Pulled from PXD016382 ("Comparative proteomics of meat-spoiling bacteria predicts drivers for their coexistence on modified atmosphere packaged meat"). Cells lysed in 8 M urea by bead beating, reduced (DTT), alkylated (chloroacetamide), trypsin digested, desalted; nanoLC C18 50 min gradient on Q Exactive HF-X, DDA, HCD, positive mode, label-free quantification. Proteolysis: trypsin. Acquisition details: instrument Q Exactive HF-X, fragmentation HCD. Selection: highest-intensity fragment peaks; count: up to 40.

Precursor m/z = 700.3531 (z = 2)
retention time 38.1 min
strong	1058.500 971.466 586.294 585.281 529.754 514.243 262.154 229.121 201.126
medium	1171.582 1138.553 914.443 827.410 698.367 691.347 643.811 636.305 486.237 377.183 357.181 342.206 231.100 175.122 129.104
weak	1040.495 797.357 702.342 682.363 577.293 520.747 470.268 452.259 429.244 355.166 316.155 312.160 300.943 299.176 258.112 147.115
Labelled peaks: 175.122 is y1, 201.126 is a2, 229.121 is b2, 262.154 is y2, 316.155 is internal DIS, 342.206 is b3, 377.183 is y3, 429.244 is b4, 486.237 is y9²⁺, 514.243 is y4, 520.747 is y10-H2O²⁺, 529.754 is y10²⁺, 577.293 is y11-H2O²⁺, 585.281 is y5, 586.294 is y11²⁺, 643.811 is y12²⁺, 691.347 is parent-H2O²⁺, 698.367 is y6, 702.342 is b7, 827.410 is y7, 914.443 is y8, 971.466 is y9, 1040.495 is y10-H2O, 1058.500 is y10, 1138.553 is b11, 1171.582 is y11
Call: LDISGSELAHDSR - secure, 99%
PTMs: none | Formula: C57H94N18O23 | Theoretical neutral mass: 1398.6739 Da | Cleavages seen: 12 of 12 | Observed mass: 1398.692 Da | Order taken from the database: none